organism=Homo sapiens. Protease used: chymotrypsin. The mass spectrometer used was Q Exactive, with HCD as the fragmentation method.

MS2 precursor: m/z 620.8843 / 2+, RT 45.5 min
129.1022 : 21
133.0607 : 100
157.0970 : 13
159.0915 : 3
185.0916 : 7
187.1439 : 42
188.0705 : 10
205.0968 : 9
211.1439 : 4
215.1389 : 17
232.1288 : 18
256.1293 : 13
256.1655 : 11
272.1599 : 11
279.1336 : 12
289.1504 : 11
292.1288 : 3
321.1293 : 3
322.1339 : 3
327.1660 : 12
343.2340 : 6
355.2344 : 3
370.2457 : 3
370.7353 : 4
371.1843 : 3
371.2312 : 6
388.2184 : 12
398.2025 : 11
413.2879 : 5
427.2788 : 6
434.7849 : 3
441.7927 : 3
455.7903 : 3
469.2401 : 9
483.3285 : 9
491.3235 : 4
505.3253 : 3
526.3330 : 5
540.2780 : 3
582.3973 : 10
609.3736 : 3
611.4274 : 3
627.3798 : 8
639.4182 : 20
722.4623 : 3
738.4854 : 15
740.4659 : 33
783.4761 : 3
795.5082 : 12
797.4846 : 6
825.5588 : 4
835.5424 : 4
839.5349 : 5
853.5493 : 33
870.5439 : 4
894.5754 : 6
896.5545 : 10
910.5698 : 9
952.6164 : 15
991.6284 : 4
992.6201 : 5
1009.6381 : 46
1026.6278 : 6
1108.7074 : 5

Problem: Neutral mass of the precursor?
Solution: The m/z less the proton mass (1.00728), all multiplied by 2, is 1239.754 Da.

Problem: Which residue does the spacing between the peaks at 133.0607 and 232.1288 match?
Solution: The gap comes to 99.0681. The residue that fits is valine (V), residue mass 99.0684.

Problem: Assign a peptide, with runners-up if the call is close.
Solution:
- TLGVKQLIVGVN [99%]

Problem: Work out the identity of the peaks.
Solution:
- 133.0607: y1
- 1009.6381: b10
- 187.1439: a2
- 740.4659: b7
- 853.5493: b8
- 129.1022: internal GV-CO
- 232.1288: y2
- 215.1389: b2
- 952.6164: b9
- 157.0970: internal GV
- 388.2184: y4
- 272.1599: b3
- 289.1504: y3
- 256.1655: internal VGV
- 483.3285: internal KQLI
- 627.3798: b6
- 371.2312: b4
- 1026.6278: y10
- 427.2788: b8(2+)
- 343.2340: a4
- 992.6201: b10-NH3
- 1108.7074: b11
- 991.6284: b10-H2O
- 870.5439: y8
- 370.7353: b7(2+)
- 835.5424: b8-H2O
- 825.5588: a8
- 505.3253: b10(2+)
- 609.3736: b6-H2O
- 370.2457: internal KQL
- 355.2344: internal QLI